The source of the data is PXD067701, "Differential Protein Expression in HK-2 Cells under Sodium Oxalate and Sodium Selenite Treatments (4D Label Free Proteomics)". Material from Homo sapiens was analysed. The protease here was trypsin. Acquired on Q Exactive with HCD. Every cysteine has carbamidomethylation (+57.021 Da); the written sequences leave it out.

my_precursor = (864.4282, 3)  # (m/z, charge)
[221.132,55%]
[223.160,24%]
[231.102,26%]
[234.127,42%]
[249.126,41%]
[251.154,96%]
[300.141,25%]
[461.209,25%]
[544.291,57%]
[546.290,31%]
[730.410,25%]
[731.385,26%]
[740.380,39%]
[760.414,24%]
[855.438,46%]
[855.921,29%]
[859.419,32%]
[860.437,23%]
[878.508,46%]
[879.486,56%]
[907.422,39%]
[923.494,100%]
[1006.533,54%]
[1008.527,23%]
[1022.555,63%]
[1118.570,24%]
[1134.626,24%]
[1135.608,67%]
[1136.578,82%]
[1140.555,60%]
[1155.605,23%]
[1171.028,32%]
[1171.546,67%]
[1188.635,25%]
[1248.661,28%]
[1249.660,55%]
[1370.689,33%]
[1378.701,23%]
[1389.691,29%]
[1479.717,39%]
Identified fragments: 251.15 = b2; 907.42 = y16++; 1140.56 = y9; 1171.03 = y21++
Sequence: LHPMAIDGPVDSFAPFHNVNCPR, probability 0.60; or other, probability 0.40